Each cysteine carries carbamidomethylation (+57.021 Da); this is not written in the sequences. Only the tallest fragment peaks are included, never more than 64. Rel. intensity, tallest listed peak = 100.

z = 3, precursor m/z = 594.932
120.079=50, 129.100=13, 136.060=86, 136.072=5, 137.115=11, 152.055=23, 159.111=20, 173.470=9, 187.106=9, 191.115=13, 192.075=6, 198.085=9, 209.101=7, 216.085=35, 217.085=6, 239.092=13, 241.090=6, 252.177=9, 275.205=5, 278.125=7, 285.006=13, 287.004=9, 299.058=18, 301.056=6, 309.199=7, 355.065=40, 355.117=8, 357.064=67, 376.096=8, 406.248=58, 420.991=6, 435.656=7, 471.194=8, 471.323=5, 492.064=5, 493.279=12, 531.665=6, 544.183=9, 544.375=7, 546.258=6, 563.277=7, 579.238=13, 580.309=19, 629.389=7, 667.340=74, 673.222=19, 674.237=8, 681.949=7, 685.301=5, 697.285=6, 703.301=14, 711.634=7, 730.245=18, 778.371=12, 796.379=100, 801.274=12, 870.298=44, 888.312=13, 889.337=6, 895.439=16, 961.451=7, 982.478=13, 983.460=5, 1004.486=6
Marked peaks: 796.379: y(8), 667.340: y(7), 406.248: y(4), 870.298: b(9)-H2O, 159.111: int SV-CO, 580.309: y(6), 673.222: b(6), 730.245: b(7), 895.439: y(9), 703.301: b(8)-H3PO4, 982.478: y(10), 888.312: b(9), 801.274: b(8), 493.279: y(5), 778.371: y(8)-H2O, 137.115: y(1)-H2O, 252.177: y(2), 544.183: b(5), 187.106: int SV, 376.096: b(3), 209.101: b(2), 309.199: y(3), 435.656: b(9)-H2O^2, 563.277: y(6)-NH3
Interpretation: AHS[Phospho]PAEGASVESSSPGPK[Label:13C(6)15N(2)]
Confidence: 99%
Elemental formula: C64[13C]6H112N19[15N]2O31P
Calculated monoisotopic mass: 1781.7713 Da
Backbone bonds with an ion: 14 of 17
Source protein: Folliculin (FLCN, Q8NFG4)
Protein's organism: Homo sapiens
Stretches of unproven order: A1-H2, P4-A5, P17-K18

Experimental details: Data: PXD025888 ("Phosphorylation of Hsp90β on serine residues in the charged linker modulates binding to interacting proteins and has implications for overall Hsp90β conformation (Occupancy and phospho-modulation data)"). Sample source (organism): Homo sapiens. Instrument | Orbitrap Fusion.